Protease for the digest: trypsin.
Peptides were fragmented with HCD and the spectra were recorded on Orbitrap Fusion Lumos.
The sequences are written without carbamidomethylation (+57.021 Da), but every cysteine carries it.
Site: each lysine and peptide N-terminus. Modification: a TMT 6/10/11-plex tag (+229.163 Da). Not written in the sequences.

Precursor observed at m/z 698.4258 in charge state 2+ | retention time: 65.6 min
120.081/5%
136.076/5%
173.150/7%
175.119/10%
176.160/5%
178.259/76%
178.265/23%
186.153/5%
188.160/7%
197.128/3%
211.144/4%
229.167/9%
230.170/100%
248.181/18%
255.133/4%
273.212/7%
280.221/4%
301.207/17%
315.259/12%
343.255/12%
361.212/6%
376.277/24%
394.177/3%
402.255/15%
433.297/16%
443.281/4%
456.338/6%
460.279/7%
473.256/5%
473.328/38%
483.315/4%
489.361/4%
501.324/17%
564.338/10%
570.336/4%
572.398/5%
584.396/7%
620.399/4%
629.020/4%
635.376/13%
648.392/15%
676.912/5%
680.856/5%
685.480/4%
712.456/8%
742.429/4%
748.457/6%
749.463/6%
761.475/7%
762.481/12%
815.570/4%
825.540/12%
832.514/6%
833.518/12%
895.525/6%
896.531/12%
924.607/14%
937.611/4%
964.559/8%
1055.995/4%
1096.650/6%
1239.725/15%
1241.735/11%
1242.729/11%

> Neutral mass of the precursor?
It comes to 1394.837 Da, via (m/z − 1.00728) × 2.

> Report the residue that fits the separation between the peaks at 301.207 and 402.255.
With a residue mass of 101.048, threonine (T) matches the gap of 101.048.

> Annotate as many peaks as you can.
120.08 imm(F)
230.17 whole tag
273.21 a(1)
301.21 b(1)
376.28 y(1)
402.26 b(2)
433.30 y(2)
473.33 a(3)
483.32 b(3)-H2O
501.32 b(3)
564.34 y(3)
620.40 a(4)
635.38 y(4)
648.39 b(4)
748.46 y(5)
761.48 b(5)
832.51 b(6)
895.53 y(6)

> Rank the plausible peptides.
ATVFLAMGK (confidence 99%)

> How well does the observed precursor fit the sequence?
The calculated m/z equals 698.4253; accordingly, the error equals +0.7 ppm.